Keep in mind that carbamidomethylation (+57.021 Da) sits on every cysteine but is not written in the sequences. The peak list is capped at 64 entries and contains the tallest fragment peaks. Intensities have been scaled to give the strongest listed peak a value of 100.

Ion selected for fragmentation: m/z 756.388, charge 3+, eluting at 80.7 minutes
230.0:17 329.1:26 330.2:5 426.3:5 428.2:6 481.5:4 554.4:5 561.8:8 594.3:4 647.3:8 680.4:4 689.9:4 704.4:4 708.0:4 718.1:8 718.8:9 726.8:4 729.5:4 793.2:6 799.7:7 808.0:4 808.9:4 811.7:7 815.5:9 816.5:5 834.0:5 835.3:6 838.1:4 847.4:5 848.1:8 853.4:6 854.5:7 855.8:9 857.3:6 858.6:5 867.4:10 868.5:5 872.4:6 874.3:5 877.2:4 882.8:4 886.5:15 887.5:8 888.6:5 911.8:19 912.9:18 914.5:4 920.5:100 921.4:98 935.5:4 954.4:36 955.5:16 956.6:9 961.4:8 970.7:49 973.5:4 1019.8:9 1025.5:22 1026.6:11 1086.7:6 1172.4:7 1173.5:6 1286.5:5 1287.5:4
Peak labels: 920.5 (y16 2+), 954.4 (y8), 329.1 (b3), 1025.5 (y9), 230.0 (b2), 955.5 (y8 13C), 1026.6 (y9 13C), 867.4 (y7), 1019.8 (y18 2+), 428.2 (b4), 853.4 (b8), 868.5 (y7 13C), 1286.5 (y11), 808.0 (y14 2+), 594.3 (y5), 1287.5 (y11 13C)
Assignment: DNVVPKTVKNFASLCNGFEK (confidence 0.99)
Mods: only the fixed ones | Elemental formula: C100H159N27O31S | Theoretical neutral mass: 2266.1416 Da | Share of listed intensity explained: 39% | Bond coverage: 10 of 19 | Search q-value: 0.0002 | Protein: 40 kDa peptidyl-prolyl cis-trans isomerase (wis2, Q11004) | Location: 25-44 | Residues the ladder does not order: D1-N2, P5-K6, T7-V8, N10-F11, L14-C15, N16-K20

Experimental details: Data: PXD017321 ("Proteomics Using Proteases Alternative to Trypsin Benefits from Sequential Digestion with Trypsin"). Derived from Schizosaccharomyces pombe OY26. Conditions of this sample: strain: oy26; material: whole cell lysate; extract: in-gel digest with AspN. Digestion protease: Asp-N. Instrument: LTQ Orbitrap Elite; fragmentation: CID. Low-resolution MS/MS; allow 0.5 m/z on fragment masses.